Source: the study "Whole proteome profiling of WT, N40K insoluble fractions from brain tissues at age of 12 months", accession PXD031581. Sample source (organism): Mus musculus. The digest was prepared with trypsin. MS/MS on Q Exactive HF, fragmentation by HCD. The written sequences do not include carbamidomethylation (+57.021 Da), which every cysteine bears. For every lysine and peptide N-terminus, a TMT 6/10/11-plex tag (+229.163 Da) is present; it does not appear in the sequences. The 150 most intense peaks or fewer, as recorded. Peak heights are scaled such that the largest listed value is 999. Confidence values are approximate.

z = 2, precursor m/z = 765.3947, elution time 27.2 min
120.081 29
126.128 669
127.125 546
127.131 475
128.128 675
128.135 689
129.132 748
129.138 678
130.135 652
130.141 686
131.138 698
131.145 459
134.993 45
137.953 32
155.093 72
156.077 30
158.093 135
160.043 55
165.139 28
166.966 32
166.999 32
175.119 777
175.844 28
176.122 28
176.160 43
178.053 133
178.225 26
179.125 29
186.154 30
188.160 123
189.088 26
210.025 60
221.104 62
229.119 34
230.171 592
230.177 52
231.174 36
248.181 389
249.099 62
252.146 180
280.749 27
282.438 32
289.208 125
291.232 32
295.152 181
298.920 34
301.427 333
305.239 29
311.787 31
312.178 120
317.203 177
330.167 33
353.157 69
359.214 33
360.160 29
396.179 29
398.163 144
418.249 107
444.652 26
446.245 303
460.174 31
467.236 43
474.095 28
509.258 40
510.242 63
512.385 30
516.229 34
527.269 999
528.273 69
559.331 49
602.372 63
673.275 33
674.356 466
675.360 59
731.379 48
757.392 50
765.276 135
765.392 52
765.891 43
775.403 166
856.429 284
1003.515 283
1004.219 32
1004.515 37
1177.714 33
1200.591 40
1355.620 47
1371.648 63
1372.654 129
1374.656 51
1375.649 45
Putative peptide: SELDTIDSQHR 0.99
Modified residues: only the fixed ones | Formula: C60[13C]4H105N18[15N]O24 | Precursor mass error: +4.2 ppm | Explained intensity: 79% | Bond coverage: 8 of 10 | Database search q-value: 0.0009
Peak labels: 527.269 is y4, 175.119 is y1, 129.132 is tag reporter, 131.138 is tag reporter, 128.135 is tag reporter, 130.141 is tag reporter, 129.138 is tag reporter, 128.128 is tag reporter, 126.128 is tag reporter, 130.135 is tag reporter, 230.171 is cleaved tag, 127.125 is tag reporter, 127.131 is tag reporter, 674.356 is b4, 131.145 is tag reporter, 446.245 is b2, 856.429 is y7, 1003.515 is b7, 295.152 is y2-17, 317.203 is b1, 775.403 is b5, 158.093 is y1-17, 289.208 is a1, 312.178 is y2, 418.249 is a2, 528.273 is y4+i, 353.157 is internal-SQH, 510.242 is y4-17, 675.360 is b4+i, 765.392 is p^2, 757.392 is b5-18, 559.331 is b3, 765.891 is p^2+i, 509.258 is y4-18, 1200.591 is b9-18, 1004.515 is b7+i, 231.174 is cleaved tag+i, 229.119 is internal-LD, 330.167 is internal-LDT, 176.122 is y1+i